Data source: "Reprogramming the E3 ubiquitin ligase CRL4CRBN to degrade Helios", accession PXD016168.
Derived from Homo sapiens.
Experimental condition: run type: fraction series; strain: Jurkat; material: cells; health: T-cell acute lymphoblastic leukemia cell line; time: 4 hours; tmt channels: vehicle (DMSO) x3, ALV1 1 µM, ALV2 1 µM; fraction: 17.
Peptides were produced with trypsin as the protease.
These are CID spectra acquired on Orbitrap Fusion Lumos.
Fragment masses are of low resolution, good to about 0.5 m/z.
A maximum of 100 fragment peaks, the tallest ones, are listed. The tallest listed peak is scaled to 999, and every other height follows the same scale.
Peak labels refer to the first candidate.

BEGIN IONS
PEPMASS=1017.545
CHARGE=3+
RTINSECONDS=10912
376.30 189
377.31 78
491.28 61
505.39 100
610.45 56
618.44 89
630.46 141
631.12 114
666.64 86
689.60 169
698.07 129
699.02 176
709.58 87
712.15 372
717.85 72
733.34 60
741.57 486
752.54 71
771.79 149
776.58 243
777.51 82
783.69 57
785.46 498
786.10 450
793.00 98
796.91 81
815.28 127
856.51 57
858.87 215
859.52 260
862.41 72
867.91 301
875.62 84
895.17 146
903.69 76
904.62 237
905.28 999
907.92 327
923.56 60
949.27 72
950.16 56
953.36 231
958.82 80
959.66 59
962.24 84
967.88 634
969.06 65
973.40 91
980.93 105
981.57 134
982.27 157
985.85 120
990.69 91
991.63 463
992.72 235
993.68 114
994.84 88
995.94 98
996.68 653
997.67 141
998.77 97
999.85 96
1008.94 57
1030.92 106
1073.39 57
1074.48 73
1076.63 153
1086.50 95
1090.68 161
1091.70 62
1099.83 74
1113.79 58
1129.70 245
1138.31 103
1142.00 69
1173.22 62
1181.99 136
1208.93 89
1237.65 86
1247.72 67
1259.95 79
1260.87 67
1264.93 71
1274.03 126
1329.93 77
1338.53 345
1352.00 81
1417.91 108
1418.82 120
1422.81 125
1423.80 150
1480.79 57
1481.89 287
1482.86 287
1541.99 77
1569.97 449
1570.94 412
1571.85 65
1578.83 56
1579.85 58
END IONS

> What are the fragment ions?
b9²⁺ = 785.46, y11²⁺ = 741.57, y7 = 991.63, b9 = 1569.97, b9 13C = 1570.94, b8²⁺ = 712.15, b19²⁺ = 1338.53, b11²⁺ = 907.92, y11 = 1481.89, y11 13C = 1482.86, y5 = 776.58, y6 = 904.62, y7 13C = 992.72, y1 = 376.30, y4 = 689.60, y8 = 1090.68, b7²⁺ = 630.46, b16²⁺ = 1181.99, y12²⁺ = 815.28, b18²⁺ = 1274.03, b8 = 1422.81, b5 = 985.85, b13²⁺ = 1030.92, b15²⁺ = 1138.31, y2 = 505.39, y3 = 618.44, y9 = 1237.65, y5 13C = 777.51, a9 = 1541.99, b6 = 1099.83, b18-H2O²⁺ = 1264.93, y8 13C = 1091.70

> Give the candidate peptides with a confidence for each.
1) (tmt)-K(tmt)LGVENC(cam)YFPM(ox)FVSQSALEK(tmt), 99%

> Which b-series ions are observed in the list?
b5, b6, b7, b8, b9, b11, b13, b15, b16, b18 and b19.

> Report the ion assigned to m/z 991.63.
The peak at m/z 991.63 comes from y7, that is, the last 7 residues (SQSALEK), charge 1+.

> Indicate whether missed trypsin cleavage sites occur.
1 (after K1).